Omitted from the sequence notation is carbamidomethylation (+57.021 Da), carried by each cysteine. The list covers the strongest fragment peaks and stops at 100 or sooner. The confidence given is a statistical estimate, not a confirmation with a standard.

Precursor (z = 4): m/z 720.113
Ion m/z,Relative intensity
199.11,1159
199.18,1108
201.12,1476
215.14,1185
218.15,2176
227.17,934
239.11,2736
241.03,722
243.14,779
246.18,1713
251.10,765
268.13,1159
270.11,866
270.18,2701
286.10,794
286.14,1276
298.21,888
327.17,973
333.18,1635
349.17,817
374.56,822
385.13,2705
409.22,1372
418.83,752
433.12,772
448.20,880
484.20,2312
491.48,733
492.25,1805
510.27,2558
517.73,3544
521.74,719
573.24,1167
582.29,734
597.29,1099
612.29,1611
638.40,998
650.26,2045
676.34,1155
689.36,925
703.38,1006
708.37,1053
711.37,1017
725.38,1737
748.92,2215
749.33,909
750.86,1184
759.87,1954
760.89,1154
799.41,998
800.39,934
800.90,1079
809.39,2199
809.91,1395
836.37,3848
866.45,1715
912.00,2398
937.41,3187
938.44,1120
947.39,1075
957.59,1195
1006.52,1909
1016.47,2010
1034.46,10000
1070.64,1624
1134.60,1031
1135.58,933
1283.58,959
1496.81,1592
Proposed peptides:
1. HTVATPVNWKPGDDVIIPTSVSDDDAK (0.99)
Mods: none
Chemical formula: C126H197N33O44
Explained intensity: 59%
Bonds covered: 15 of 26
Protein match: 1-Cysteine peroxiredoxin (Thiol peroxidase) (Rmet_4131, Q1LFS8)
Position in protein: 170-196
Species: Cupriavidus metallidurans
Residues the ladder does not order: H1-T2, V3-A4, P6-W9, P11-D14, S22-D23, A26-K27
Peak annotations: 199.11: TP internal; 199.18: II-CO internal; 201.12: y2-NH3; 218.15: y2; 227.17: II internal; 239.11: b2; 268.13: PTS-H2O internal; 270.11: PGD internal; 286.14: PTS internal; 333.18: y3; 385.13: PGDD internal; 409.22: b4; 433.12: SDDD internal; 448.20: y4; 484.20: PGDDV internal; 492.25: b5-H2O; 510.27: b5; 517.73: y10++; 597.29: PGDDVI internal; 650.26: y6; 749.33: y7; 750.86: b14-H2O++; 759.87: b14++; 800.39: b15-H2O++; 800.90: b15-NH3++; 809.39: b15++; 836.37: y8; 937.41: y9; 1006.52: b9; 1016.47: y10-H2O; 1034.46: y10; 1134.60: b10

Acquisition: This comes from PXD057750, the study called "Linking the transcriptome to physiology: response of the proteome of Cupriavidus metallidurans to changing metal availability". The sample is from Cupriavidus metallidurans CH34. Sample details: medium: Tris-buffered mineral salt medium with sodium gluconate. Digestion of the proteins employed trypsin. The mass spectrometer used was Orbitrap Exploris 480, with HCD as the fragmentation method.